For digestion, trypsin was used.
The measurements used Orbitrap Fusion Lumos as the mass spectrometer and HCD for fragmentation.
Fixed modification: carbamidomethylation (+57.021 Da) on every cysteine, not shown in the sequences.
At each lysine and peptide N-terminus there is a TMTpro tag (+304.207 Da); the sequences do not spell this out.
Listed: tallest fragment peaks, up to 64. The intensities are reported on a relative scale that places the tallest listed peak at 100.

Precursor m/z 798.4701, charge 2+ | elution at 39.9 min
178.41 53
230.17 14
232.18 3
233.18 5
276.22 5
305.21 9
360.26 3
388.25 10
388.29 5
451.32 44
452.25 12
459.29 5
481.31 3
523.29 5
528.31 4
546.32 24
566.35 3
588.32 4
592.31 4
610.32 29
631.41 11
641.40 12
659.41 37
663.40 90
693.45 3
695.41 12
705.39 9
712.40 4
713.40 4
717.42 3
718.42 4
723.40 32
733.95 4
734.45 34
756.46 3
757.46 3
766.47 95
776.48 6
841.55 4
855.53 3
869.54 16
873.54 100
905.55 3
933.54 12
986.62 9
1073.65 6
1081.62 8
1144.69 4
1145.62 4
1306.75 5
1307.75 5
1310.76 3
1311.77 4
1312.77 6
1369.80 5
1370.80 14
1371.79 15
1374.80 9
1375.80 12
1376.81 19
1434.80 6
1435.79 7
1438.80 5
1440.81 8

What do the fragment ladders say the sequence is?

A precursor at m/z 798.4701 with charge 2+ means a neutral mass of 1594.926 Da.

y ions, from the C-terminus, starting at water plus a proton (19.018):
y1 451.32: +432.30 = K(+304.21)
y2 566.35: +115.03 = D
y3 663.40: +97.05 = P
y4 776.48: +113.08 = L/I
y5 873.54: +97.06 = P
y6 986.62: +113.08 = L/I
y7 1073.65: +87.03 = S
y8 1144.69: +71.04 = A
MH+ - last y ion: 451.24 = M(+15.99) with the terminal +304.21

We read the b series from the N-terminus, starting from a proton (1.007):
b1 452.25: +451.24 = M(+15.99) with the terminal +304.21
b2 523.29: +71.04 = A
b3 610.32: +87.03 = S
b4 723.40: +113.08 = L/I
b6 933.54: +210.14 = perhaps L/I + P (order unknown)
b8 1145.62: +212.08 = perhaps D + P (order unknown)
From the last b ion up to MH+ less water: 432.30 = K(+304.21)

Peptide matched to the spectrum: M[Oxidation]ASIPLPDK, computed mass 1594.925 Da. The ladders do not distinguish L from I.

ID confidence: 0.99
Assigned peaks:
305.21,intact tag
451.32,y1+
452.25,b1+
459.29,b2-CH4SO+
523.29,b2+
546.32,b3-CH4SO+
566.35,y2+
592.31,b3-H2O+
610.32,b3+
659.41,b4-CH4SO+
663.40,y3+
695.41,a4+
705.39,b4-H2O+
723.40,b4+
756.46,b5-CH4SO+
766.47,precursor-CH4SO++
776.48,y4+
855.53,y5-H2O+
869.54,b6-CH4SO+
873.54,y5+
905.55,a6+
933.54,b6+
986.62,y6+
1073.65,y7+
1081.62,b8-CH4SO+
1144.69,y8+
1145.62,b8+